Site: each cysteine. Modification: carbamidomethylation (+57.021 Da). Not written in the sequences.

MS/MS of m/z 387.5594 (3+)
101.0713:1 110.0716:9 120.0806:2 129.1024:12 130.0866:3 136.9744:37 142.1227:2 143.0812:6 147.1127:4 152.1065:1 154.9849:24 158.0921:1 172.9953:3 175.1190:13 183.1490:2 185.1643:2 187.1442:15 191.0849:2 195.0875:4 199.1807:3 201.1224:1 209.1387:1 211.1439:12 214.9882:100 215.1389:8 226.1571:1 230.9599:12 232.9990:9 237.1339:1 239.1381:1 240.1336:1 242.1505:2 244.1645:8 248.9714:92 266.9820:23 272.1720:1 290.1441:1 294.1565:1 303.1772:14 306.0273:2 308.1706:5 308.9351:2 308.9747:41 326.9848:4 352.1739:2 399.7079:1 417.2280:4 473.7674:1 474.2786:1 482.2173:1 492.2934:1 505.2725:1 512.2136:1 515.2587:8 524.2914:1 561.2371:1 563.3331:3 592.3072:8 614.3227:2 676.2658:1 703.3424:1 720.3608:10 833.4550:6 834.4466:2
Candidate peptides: {"ITLLQSSKDR": "probable, 90%"}
Mods: none | Precursor mass error: +0.2 ppm | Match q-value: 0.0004 | From protein: CBP80/20-dependent translation initiation factor (CTIF, O43310) | Neutral mass: 1159.656 Da
What each peak is:
175.1190 → y_1+
290.1441 → y_2+
505.2725 → y_4+
592.3072 → y_5+
720.3608 → y_6+
833.4550 → y_7+
417.2280 → y_7++
473.7674 → y_8++
524.2914 → y_9++
215.1389 → b_2+
158.0921 → y_1-NH3+
703.3424 → y_6-NH3+
352.1739 → y_6-NH3++
187.1442 → a_2+
101.0713 → immonium Q

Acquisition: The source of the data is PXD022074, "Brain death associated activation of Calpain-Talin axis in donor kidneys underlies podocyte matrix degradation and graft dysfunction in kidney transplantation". This sample is of Homo sapiens origin. Experimental condition: run type: fraction series; material: kidney cortex biopsy, pooled; fraction: gel slice 10. Digestion was done with trypsin. The instrument used was Q Exactive HF.